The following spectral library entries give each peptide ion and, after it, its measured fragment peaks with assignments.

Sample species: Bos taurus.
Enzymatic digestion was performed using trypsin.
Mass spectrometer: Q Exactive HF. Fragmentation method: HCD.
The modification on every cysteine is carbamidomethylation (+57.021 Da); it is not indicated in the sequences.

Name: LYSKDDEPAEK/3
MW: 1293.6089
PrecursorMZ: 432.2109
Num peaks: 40
143.118 33
145.097 21
147.113 64 y(1)
155.081 24
169.097 41
171.077 15
171.113 19
173.130 19
175.119 62
198.125 20
216.136 24
226.119 29
226.155 21
240.135 35
244.165 26
249.160 83 a(2)
258.146 36 y(2)-H2O
298.141 19 int EPA
304.128 58
319.173 18
331.163 14 int SKD
347.194 18 y(3)
406.207 24
444.246 60 y(4)
503.258 100
509.743 16 y(9)(2+)
554.309 63
555.293 17
574.295 25
591.263 18
592.289 53
688.315 18 y(6)
691.361 21
692.601 14
722.395 29
765.436 27
793.437 21
800.795 14
803.342 62 y(7)
889.709 14
Estimated probability: 99%

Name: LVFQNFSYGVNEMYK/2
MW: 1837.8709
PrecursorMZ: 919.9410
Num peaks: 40
147.112 64 y(1)
159.091 21
165.102 29
171.113 18
175.119 23
185.165 78 a(2)
197.128 20
201.123 25
213.086 23
213.160 82 b(2)
215.139 18
226.155 27
227.102 35
233.163 19
244.164 100
276.134 64 int FQ
304.094 35
304.138 64
310.177 27 y(2)
328.153 29
363.205 19
375.202 26 int VFQ
377.205 18
390.176 30 int FQN
441.215 18 y(3)
589.286 22
684.300 21 y(5)
840.392 81 y(7)
841.385 22
886.489 59
895.489 20
1003.449 36 y(8)
1020.481 18
1033.565 33
1090.475 71 y(9)
1139.998 21
1237.543 45 y(10)
1351.594 43 y(11)
1401.172 19
1626.705 22 y(13)
Estimated probability: 99%